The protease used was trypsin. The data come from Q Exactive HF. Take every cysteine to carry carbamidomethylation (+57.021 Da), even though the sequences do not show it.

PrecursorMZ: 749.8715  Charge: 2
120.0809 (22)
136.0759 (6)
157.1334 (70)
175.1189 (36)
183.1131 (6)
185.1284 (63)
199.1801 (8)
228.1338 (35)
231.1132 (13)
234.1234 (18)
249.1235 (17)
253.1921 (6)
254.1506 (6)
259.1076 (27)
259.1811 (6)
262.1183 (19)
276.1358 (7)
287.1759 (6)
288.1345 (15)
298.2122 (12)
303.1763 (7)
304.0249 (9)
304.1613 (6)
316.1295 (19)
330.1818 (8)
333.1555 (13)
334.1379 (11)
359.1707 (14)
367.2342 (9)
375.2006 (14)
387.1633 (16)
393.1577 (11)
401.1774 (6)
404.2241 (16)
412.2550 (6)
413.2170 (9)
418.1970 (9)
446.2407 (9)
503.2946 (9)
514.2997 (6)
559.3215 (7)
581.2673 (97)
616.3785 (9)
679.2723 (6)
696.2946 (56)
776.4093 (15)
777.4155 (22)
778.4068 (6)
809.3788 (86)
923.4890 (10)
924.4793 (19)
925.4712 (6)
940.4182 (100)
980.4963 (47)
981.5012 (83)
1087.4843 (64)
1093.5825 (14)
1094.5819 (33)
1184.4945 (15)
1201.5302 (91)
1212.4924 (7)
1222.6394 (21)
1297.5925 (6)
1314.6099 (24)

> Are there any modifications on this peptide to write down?
No reportable modification.

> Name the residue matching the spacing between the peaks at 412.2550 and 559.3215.
gap=147.0665; residue=phenylalanine (F); residue mass=147.0684

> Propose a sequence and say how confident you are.
* ALINFMLDYNER, probability 0.99

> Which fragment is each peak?
mz,ion
120.0809,imm(F)
136.0759,imm(Y)
157.1334,a2+
175.1189,y1+
185.1284,b2+
228.1338,int(IN)
234.1234,int(NF-CO)
262.1183,int(NF)
298.2122,b3+
304.1613,y2+
375.2006,int(INF)
393.1577,int(NFM)
401.1774,y3-NH3+
412.2550,b4+
559.3215,b5+
581.2673,y4+
679.2723,y5-NH3+
696.2946,y5+
809.3788,y6+
940.4182,y7+
1087.4843,y8+
1184.4945,y9-NH3+
1201.5302,y9+
1297.5925,y10-NH3+
1314.6099,y10+